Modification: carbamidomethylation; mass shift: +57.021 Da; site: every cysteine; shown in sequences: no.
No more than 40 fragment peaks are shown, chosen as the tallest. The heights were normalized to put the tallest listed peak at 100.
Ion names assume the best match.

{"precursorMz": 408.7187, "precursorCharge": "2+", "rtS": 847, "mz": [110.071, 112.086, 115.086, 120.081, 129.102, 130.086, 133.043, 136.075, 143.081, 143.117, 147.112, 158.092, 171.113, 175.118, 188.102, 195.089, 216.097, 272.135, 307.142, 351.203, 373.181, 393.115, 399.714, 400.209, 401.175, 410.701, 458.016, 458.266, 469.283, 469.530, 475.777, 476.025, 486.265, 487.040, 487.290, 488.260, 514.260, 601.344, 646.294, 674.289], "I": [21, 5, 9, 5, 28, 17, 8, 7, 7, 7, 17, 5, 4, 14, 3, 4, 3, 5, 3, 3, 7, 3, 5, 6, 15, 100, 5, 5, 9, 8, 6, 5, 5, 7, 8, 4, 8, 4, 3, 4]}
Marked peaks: 147.112 (y1), 351.203 (y3), 488.260 (y4), 601.344 (y5), 216.097 (b2), 129.102 (y1-H2O), 130.086 (y1-NH3), 188.102 (a2), 399.714 (p-H2O++), 400.209 (p-NH3++), 110.071 (imm H), 120.081 (imm F)
Plausible peptides:
* NTIHGFK, probability 0.99
Mods: none
Bonds covered: 4 of 6
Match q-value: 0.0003
Neutral mass: 815.423 Da
Order taken from the database: N1-T2, G5-F6

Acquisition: Taxonomy: Homo sapiens. Sample details: strain: Expi293F; material: purified recombinant PBAF complex bound to acetylated nucleosome; treatment: DSS cross-linking with ADP-BeF3. The proteins were cleaved with trypsin. Instrument: Q Exactive; fragmentation: HCD.